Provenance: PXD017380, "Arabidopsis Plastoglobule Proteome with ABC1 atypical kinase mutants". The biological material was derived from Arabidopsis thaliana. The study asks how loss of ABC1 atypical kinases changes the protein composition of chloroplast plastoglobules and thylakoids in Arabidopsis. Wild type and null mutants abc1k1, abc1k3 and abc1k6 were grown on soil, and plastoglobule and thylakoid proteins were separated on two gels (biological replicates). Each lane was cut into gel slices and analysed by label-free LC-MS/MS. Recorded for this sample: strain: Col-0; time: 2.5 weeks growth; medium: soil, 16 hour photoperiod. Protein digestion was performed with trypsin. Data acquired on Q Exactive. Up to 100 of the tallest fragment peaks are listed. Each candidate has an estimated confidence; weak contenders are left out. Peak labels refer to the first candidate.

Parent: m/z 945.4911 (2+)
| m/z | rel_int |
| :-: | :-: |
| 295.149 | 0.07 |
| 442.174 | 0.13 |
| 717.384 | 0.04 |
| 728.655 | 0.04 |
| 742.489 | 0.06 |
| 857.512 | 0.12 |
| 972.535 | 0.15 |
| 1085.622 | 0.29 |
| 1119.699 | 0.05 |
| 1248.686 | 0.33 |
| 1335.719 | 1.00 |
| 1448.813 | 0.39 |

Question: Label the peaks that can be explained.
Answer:
| m/z | ion |
|---|---|
| 742.489 | y6 |
| 857.512 | y7 |
| 972.535 | y8 |
| 1085.622 | y9 |
| 1248.686 | y10 |
| 1335.719 | y11 |
| 1448.813 | y12 |
| 295.149 | b2 |
| 442.174 | b3 |

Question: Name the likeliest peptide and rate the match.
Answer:
1. FFM[Oxidation]ISYLDDEILIVR: 99%